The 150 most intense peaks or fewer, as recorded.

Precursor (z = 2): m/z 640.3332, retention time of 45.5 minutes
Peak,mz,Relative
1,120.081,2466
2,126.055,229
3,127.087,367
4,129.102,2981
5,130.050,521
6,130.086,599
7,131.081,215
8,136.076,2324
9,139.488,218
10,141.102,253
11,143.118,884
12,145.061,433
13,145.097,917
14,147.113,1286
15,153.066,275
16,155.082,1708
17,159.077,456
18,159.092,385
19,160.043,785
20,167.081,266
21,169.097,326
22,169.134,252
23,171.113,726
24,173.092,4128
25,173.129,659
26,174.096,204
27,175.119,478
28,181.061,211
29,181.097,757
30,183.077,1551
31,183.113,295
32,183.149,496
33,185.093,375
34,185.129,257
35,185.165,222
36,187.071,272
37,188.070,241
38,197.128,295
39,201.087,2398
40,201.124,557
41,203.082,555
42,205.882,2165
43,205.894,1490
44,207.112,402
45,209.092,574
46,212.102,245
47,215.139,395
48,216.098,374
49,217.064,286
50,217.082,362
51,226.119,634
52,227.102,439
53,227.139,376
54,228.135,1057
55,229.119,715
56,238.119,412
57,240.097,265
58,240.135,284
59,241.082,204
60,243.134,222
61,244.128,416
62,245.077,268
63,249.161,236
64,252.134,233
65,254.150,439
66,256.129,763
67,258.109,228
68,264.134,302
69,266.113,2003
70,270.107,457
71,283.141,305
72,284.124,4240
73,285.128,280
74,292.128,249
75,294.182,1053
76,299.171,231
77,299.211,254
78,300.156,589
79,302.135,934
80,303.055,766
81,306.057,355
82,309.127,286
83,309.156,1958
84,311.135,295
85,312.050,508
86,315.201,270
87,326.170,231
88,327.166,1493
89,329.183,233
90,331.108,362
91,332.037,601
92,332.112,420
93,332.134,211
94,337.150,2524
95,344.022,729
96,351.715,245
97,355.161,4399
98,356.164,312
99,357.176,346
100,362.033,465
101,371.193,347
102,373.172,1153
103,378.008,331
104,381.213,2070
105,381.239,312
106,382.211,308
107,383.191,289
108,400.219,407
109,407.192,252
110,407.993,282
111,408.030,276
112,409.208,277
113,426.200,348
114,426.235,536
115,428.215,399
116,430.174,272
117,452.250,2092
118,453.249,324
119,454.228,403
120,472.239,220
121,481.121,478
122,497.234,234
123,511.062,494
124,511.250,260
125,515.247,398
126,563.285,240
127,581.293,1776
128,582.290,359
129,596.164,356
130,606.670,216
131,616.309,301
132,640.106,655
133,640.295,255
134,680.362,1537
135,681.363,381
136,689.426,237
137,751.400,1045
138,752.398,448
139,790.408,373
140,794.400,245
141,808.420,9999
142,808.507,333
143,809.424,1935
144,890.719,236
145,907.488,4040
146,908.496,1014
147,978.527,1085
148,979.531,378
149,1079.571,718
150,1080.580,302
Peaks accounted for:
y8: 808.420
b4-H2O: 355.161
b3-H2O: 284.124
a2: 173.092
y9: 907.488
y1-H2O: 129.102
F immonium: 120.081
b2: 201.087
y4: 452.250
y3: 381.213
y8 iso1: 809.424
y5: 581.293
b2-H2O: 183.077
y6: 680.362
y1: 147.113
b4: 373.172
y10: 978.527
internal AVG: 228.135
y2: 294.182
y7: 751.400
y9 iso1: 908.496
b3: 302.135
internal AV-CO: 143.118
internal AV: 171.113
y11: 1079.571
internal VE: 229.119
internal ATA-H2O: 226.119
y1-NH3: 130.086
internal AVE: 300.156
internal VE-CO: 201.124
internal AS: 159.077
y7 iso1: 752.398
internal ATA: 244.128
b5-H2O: 454.228
y6 iso1: 681.363
y10 iso1: 979.531
y8-H2O: 790.408
internal AVEA: 371.193
internal GAVE: 357.176
b4-H2O iso1: 356.164
y11 iso1: 1080.580
b3-H2O iso1: 285.128
b6-H2O: 511.250
y5-H2O: 563.285
internal TAVG: 329.183
internal AVGA: 299.171
b5: 472.239
internal AS-CO: 131.081
a2 iso1: 174.096
Top hit: EATAVGAVEASFK 0.99
Modifications: none
Elemental formula: C56H90N14O20
Theoretical neutral mass: 1278.6456 Da
Error: +4.9 ppm
Explained intensity: 57%
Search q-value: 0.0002
Source protein: Pyruvate kinase PKM (PKM, P14618)
Position in protein: 410-422
Taxon: Homo sapiens
Measured neutral mass: 1278.652 Da
Peptide ends: one end was not made by the enzyme
Order not fixed by the main ion series: E1-A2

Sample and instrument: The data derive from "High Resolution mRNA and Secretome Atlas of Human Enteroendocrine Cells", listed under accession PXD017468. The analysed material came from Homo sapiens. Human gut organoids were induced to form enteroendocrine cells by transient NEUROG3 expression to map the hormones and peptides these cells secrete. Conditioned media from forskolin-stimulated organoids were split by a 10 kDa filter, and the endogenous peptide filtrate was analysed by LC-MS. Ileal enteroendocrine organoid secretomes are compared with control organoids in triplicate. Conditions of this sample: material: organoid conditioned medium; treatment: forskolin; dose: 10 µM; time: 24 h secretion after 5 days differentiation; extract: 10 kDa filtrate, endogenous peptides. Digested with trypsin. Fragmentation was carried out by HCD, with Q Exactive HF as the instrument.